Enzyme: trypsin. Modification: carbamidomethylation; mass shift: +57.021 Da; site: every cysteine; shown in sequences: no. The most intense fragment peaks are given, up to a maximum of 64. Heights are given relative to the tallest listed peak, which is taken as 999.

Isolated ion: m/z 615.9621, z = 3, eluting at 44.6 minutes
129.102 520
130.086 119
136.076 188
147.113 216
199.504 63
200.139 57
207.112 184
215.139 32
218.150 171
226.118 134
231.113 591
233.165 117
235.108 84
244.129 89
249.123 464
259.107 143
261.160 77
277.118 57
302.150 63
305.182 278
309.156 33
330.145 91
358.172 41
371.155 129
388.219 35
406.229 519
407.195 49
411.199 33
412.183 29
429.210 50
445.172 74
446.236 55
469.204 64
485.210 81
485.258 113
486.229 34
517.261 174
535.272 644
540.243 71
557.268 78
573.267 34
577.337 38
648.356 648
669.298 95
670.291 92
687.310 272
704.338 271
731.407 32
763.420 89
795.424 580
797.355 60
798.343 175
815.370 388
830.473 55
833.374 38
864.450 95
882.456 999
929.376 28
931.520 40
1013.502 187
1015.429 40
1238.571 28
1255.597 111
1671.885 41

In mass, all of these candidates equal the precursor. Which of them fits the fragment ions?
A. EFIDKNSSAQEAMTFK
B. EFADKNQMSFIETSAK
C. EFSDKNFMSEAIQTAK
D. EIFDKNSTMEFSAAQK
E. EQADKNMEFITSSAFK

The answer is B, EFADKNQMSFIETSAK. Compare the matched b and y ions: 2 for A, 12 for B, 3 for C, 1 for D and 1 for E.

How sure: very strong, 99%
Peak assignments:
* 882.456 = y8
* 648.356 = y6
* 535.272 = y5
* 795.424 = y7
* 129.102 = y1-H2O
* 406.229 = y4
* 249.123 = a2
* 815.370 = b7-H2O
* 305.182 = y3
* 687.310 = b6-H2O
* 147.113 = y1
* 1013.502 = y9
* 207.112 = internal SF-CO
* 517.261 = y5-H2O
* 218.150 = y2
* 259.107 = b2-H2O
* 130.086 = y1-NH3
* 233.165 = internal FI-CO
* 1255.597 = y11
* 864.450 = y8-H2O
* 330.145 = b3-H2O
* 244.129 = internal DK
* 235.108 = internal SF
* 261.160 = internal FI
* 445.172 = b4-H2O
* 200.139 = y2-H2O
* 277.118 = b2
* 429.210 = internal ADKN
* 358.172 = internal DKN
* 833.374 = b7
* 388.219 = y4-H2O
* 486.229 = internal DKNQ
* 573.267 = b5-H2O
* 1238.571 = y11-NH3